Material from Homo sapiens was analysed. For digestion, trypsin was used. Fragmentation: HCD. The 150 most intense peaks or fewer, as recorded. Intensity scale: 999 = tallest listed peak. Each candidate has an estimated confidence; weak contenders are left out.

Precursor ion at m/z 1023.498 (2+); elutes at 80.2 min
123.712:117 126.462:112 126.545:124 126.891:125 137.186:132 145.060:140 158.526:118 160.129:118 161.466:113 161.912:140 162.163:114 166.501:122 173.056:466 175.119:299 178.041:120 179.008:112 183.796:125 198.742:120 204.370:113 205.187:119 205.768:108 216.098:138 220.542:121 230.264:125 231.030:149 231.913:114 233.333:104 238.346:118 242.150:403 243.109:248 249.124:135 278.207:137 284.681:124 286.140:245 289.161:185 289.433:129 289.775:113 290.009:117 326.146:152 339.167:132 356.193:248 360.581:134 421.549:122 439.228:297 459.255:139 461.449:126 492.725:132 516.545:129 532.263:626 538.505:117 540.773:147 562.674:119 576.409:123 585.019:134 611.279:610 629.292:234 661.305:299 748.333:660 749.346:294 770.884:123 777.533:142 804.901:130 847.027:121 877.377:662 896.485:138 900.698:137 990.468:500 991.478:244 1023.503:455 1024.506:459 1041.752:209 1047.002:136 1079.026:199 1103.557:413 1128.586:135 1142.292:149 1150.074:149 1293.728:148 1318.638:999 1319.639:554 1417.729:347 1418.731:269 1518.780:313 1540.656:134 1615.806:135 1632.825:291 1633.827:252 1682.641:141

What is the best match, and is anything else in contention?
[Carbamyl]-ELQNTVSQLLESEGWNR
How sure: 0.99

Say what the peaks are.
145.060 (a1); 173.056 (b1); 175.119 (y1); 216.098 (internal NT); 242.150 (internal LQ); 243.109 (internal QN); 286.140 (b2); 289.161 (y2); 356.193 (internal LQN); 532.263 (y4); 611.279 (b5-H2O); 629.292 (b5); 661.305 (y5); 748.333 (y6); 877.377 (y7); 990.468 (y8); 991.478 (y8 iso1); 1023.503 (parent++); 1103.557 (y9); 1318.638 (y11); 1319.639 (y11 iso1); 1417.729 (y12); 1418.731 (y12 iso1); 1518.780 (y13); 1632.825 (y14); 1633.827 (y14 iso1)

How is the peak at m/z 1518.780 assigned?
That peak, m/z 1518.780, is y13: the last 13 residues (TVSQLLESEGWNR), charge 1+.

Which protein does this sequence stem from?
tRNA methyltransferase 10 homolog C (TRMT10C, Q7L0Y3), residues 219 to 235.

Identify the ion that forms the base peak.
The ion observed at m/z 1318.638 is y11. It represents the last 11 residues (SQLLESEGWNR), charge 1+.

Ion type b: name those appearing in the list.
b1, b2 and b5.